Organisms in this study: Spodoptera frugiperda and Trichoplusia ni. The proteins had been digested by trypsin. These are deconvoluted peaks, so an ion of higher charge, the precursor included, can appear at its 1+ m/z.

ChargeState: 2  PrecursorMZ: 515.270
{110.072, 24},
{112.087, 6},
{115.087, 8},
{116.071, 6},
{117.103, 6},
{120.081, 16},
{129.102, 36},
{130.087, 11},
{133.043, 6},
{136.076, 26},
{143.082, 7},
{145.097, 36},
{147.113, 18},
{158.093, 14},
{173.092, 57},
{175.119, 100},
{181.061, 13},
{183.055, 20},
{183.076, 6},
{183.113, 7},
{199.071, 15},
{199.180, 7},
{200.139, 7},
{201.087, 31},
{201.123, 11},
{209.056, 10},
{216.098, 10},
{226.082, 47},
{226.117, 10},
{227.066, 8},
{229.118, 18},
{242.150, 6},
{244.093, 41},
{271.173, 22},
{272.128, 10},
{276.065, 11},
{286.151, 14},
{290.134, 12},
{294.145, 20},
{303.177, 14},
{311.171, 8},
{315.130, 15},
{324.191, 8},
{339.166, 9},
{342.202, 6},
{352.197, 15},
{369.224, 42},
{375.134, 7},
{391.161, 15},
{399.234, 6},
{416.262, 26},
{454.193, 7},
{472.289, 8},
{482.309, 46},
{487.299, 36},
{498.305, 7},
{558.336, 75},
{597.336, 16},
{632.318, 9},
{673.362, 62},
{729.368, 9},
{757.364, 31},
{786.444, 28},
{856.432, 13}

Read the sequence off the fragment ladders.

A precursor at m/z 515.270 with charge 2+ means a neutral mass of 1028.525 Da.

y ladder, starting at 19.018 for water plus a proton, read from the C-terminus:
y1 175.119: +156.101 = R
y2 303.177: +128.058 = Q
y3 416.262: +113.085 = L/I
y4 487.299: +71.037 = A
y5 558.336: +71.037 = A
y6 673.362: +115.026 = D
y7 786.444: +113.082 = L/I
Going from the last y ion to the whole peptide (MH+): 243.09 = possibly D + Q, or E + N, or G + W (order not shown)

From these steps alone: [gap 243.09]LDAALQR. Mass does not tell L from I, so L stands for either.

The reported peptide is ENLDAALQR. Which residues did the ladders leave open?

EN weighs 243.086, for the gap of 243.09.
Total: 1028.525 Da calculated, 1028.525 Da from the precursor.

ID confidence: 0.99
Peak labels: 175.119 y1 +R; 303.177 y2 +Q; 416.262 y3 +L; 487.299 y4 +A; 558.336 y5 +A; 673.362 y6 +D; 786.444 y7 +L; 244.093 b2 +EN; 158.093 y1-NH3; 286.151 y2-NH3; 399.234 y3-NH3; 226.082 b2-H2O; 227.066 b2-NH3; 339.166 b3-H2O; 454.193 b4-H2O; 216.098 a2; 112.087 imm R-NH3